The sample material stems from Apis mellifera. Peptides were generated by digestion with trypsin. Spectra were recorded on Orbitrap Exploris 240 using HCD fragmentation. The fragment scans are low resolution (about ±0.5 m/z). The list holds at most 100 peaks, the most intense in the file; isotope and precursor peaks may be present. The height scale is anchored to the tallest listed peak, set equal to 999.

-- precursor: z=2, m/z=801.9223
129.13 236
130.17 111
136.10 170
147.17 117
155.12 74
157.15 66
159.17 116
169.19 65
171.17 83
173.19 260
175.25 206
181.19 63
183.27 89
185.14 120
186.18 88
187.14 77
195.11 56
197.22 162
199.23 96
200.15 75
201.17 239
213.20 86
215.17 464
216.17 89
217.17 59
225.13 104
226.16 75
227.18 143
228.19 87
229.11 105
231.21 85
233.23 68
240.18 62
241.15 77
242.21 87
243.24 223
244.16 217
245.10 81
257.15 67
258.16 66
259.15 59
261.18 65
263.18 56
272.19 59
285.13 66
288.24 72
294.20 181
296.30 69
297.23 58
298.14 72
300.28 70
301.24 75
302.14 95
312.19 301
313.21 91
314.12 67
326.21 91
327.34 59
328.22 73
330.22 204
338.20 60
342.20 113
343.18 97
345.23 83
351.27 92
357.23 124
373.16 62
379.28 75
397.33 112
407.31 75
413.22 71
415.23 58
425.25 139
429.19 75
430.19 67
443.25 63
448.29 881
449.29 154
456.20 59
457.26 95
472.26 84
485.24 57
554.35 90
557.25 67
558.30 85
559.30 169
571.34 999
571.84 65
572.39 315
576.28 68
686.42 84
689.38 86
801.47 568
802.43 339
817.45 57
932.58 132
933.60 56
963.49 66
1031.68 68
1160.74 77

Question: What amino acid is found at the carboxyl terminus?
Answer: K, that is, lysine.

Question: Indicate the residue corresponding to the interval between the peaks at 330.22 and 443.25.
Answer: The gap is 113.03, which matches leucine or isoleucine (L/I), residue mass 113.08.

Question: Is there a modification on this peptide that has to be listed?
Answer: Negative.

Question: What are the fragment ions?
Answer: 448.29 (y4) | 215.17 (a2) | 312.19 (b3-H2O) | 129.13 (y1-H2O) | 243.24 (b2) | 330.22 (b3) | 294.20 (y2) | 559.30 (y5-NH3) | 449.29 (y4 13C) | 425.25 (b4-H2O) | 932.58 (y8) | 147.17 (y1) | 225.13 (b2-H2O) | 302.14 (a3) | 351.27 (y3) | 554.35 (b5-H2O) | 689.38 (y6) | 558.30 (y5-H2O) | 1160.74 (y10) | 576.28 (y5) | 1031.68 (y9) | 443.25 (b4) | 415.23 (a4) | 817.45 (y7) | 933.60 (y8 13C)

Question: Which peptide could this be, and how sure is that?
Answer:
  EISLEVDQLQPGFK 0.99